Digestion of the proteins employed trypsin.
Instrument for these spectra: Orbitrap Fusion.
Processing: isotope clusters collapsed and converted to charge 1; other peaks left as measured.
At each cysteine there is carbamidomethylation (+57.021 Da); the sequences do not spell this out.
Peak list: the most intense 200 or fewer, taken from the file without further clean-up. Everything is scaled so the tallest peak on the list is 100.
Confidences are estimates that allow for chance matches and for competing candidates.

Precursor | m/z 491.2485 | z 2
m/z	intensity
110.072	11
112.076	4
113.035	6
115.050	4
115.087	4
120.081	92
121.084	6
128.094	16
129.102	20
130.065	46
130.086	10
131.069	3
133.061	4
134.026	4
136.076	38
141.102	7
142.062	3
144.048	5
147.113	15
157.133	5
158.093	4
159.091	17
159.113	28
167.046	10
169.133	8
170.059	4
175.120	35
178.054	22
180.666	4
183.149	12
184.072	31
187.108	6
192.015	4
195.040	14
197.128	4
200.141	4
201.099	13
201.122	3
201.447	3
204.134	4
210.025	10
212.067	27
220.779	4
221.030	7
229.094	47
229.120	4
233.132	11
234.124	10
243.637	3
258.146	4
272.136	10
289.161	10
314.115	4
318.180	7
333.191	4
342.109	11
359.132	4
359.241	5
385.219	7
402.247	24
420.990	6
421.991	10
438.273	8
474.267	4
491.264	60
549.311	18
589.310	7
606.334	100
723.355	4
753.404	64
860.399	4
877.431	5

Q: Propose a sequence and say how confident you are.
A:
- NNFGFLNR 0.99

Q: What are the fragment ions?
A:
- 120.081: imm(F)
- 121.084: imm(F) isotope
- 158.093: y1-NH3
- 175.120: y1
- 201.099: a2
- 212.067: b2-NH3
- 229.094: b2
- 272.136: y2-NH3
- 289.161: y2
- 318.180: GFL internal
- 359.132: b3-NH3
- 385.219: y3-NH3
- 402.247: y3
- 549.311: y4
- 589.310: y5-NH3
- 606.334: y5
- 753.404: y6

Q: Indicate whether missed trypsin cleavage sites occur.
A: No.

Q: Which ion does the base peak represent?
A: What appears at m/z 606.334 is y5, namely the last 5 residues (GFLNR), charge 1+.

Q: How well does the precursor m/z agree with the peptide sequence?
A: Since the calculated m/z is 491.2487, the error works out to -0.4 ppm.

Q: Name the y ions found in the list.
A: y1, y2, y3, y4, y5 and y6.